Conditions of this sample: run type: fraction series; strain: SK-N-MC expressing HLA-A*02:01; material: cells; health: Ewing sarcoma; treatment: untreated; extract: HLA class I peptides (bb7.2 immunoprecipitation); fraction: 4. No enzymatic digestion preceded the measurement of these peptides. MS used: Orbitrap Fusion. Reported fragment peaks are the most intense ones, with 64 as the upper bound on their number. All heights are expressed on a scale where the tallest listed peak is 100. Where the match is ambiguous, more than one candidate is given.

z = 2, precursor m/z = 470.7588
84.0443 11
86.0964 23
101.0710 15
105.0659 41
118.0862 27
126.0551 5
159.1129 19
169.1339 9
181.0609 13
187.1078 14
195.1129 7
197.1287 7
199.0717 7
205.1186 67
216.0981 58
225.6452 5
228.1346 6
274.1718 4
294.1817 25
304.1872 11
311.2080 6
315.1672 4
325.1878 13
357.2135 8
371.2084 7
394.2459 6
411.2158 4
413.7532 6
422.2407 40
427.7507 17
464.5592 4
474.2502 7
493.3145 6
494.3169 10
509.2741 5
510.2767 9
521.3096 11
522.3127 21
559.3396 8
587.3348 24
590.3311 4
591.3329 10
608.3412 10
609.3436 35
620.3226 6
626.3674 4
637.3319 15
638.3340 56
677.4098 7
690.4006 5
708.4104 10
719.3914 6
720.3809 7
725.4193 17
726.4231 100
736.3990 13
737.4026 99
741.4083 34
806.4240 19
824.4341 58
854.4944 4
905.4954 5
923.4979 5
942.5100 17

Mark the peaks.
118.0862 → y1 +V
205.1186 → y2 +S
304.1872 → y3 +V
725.4193 → y7
216.0981 → b2 +SQ
509.2741 → b5 +PPV
637.3319 → b6 +Q
736.3990 → b7 +V
187.1078 → y2-H2O
199.0717 → b2-NH3
294.1817 → int. PPV
315.1672 → int. QVS
325.1878 → int. PVQ
422.2407 → int. QPPV
521.3096 → int. PPVQV
608.3412 → int. PPVQVS
84.0443 → immonium Q-NH3
101.0710 → immonium Q

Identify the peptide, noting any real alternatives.
#1 SQPPVQVSV | 0.99

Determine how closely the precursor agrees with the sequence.
The computed m/z is 470.7585; the error is therefore +0.5 ppm.